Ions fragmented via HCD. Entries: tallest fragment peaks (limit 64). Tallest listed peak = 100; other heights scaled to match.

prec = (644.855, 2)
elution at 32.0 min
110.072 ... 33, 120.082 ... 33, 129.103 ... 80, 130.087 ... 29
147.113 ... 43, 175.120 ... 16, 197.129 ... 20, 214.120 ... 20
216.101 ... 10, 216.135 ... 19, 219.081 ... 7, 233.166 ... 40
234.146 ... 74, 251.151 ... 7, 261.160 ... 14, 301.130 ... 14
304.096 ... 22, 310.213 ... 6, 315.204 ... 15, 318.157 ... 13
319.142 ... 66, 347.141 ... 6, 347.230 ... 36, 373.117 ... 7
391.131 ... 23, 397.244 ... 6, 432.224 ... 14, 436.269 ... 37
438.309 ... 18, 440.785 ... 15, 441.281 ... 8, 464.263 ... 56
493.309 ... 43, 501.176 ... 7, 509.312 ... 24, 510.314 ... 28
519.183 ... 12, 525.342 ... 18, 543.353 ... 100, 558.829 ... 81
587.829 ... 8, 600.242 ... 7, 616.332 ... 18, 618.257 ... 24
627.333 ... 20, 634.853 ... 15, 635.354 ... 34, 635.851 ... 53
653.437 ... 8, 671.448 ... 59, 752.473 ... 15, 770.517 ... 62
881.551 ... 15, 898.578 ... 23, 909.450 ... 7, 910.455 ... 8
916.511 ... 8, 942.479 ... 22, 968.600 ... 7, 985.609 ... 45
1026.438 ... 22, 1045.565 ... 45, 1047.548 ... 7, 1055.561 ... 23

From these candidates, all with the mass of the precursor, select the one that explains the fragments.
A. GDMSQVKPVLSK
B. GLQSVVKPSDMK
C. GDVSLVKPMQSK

Best fit: A

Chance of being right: 99%
Peak assignments: 147.113 -> y1+, 234.146 -> y2+, 347.230 -> y3+, 543.353 -> y5+, 671.448 -> y6+, 770.517 -> y7+, 898.578 -> y8+, 985.609 -> y9+, 493.309 -> y9++, 558.829 -> y10++, 304.096 -> b3+, 391.131 -> b4+, 618.257 -> b6+, 942.479 -> b9+, 1055.561 -> b10+, 129.103 -> y1-H2O+, 130.087 -> y1-NH3+, 216.135 -> y2-H2O+, 525.342 -> y5-H2O+, 653.437 -> y6-H2O+, 881.551 -> y8-NH3+, 440.785 -> y8-H2O++, 441.281 -> y8-NH3++, 373.117 -> b4-H2O+, 501.176 -> b5-H2O+, 600.242 -> b6-H2O+, 635.851 -> parent-H2O++, 197.129 -> int PV, 216.101 -> int SQ, 219.081 -> int MS, 310.213 -> int PVL, 347.141 -> int MSQ, 397.244 -> int PVLS, 438.309 -> int KPVL